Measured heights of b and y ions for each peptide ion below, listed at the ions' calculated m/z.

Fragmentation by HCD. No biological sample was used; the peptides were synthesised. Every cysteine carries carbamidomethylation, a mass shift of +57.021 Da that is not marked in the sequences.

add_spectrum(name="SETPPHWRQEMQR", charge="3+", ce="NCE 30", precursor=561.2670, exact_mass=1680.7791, mzs=[175.119, 217.082, 318.130, 424.214, 434.218, 517.253, 585.783, 634.309, 682.836, 733.359], intensities=[6, 35, 6, 4, 1, 8, 12, 47, 100, 62], label=["y_1", "b_2", "b_3", "y_6++", "y_3", "y_7++", "y_8++", "y_9++", "y_10++", "y_11++"])

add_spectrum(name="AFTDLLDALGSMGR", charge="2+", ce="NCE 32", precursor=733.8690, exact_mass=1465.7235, mzs=[175.119, 219.113, 232.140, 320.160, 435.187, 450.213, 507.234, 548.271, 620.318, 691.356, 806.383, 919.467, 1032.551, 1147.578, 1248.625], intensities=[10, 32, 2, 9, 15, 11, 57, 10, 36, 52, 100, 88, 26, 28, 32], label=["y_1", "b_2", "y_2", "b_3", "b_4", "y_4", "y_5", "b_5", "y_6", "y_7", "y_8", "y_9", "y_10", "y_11", "y_12"])

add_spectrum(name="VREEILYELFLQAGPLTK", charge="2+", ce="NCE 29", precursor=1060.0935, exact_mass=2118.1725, mzs=[147.113, 248.160, 256.177, 458.297, 514.262, 515.319, 573.314, 586.356, 627.346, 646.848, 714.414, 740.430, 802.938, 827.499, 903.493, 974.567, 1010.559, 1032.536, 1087.651, 1145.620, 1216.694, 1292.688, 1379.757, 1405.773, 1492.841, 1533.831, 1604.868, 1661.890, 1872.027], intensities=[14, 58, 13, 78, 17, 100, 12, 74, 19, 17, 33, 22, 8, 26, 25, 32, 8, 56, 22, 52, 15, 56, 20, 38, 7, 58, 65, 77, 17], label=["y_1", "y_2", "b_2", "y_4", "b_4", "y_5", "b_9++", "y_6", "b_5", "b_10++", "y_7", "b_6", "b_13++", "y_8", "b_7", "y_9", "y_17++", "b_8", "y_10", "b_9", "y_11", "b_10", "y_12", "b_11", "y_13", "b_12", "b_13", "b_14", "b_16"])

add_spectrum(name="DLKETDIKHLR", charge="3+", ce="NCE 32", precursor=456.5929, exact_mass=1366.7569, mzs=[175.119, 213.135, 229.118, 277.182, 288.203, 333.724, 391.238, 425.262, 441.761, 486.256, 506.283, 553.357, 570.330, 587.304, 626.872, 666.441, 702.330, 781.468, 815.415, 882.516, 1011.558], intensities=[31, 19, 5, 14, 22, 46, 4, 100, 14, 10, 23, 44, 57, 15, 2, 12, 18, 10, 3, 14, 17], label=["y_1", "y_3++", "b_2", "y_4++", "y_2", "y_5++", "y_6++", "y_3", "y_7++", "b_4", "y_8++", "y_4", "y_9++", "b_5", "y_10++", "y_5", "b_6", "y_6", "b_7", "y_7", "y_8"])

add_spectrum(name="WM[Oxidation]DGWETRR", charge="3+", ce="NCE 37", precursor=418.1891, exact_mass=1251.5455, mzs=[166.114, 175.119, 216.638, 281.159, 331.220, 374.198, 402.709, 432.268, 460.223, 533.740, 561.310], intensities=[2, 36, 26, 7, 2, 8, 100, 5, 17, 3, 5], label=["y_2++", "y_1", "y_3++", "y_4++", "y_2", "y_5++", "y_6++", "y_3", "y_7++", "y_8++", "y_4"])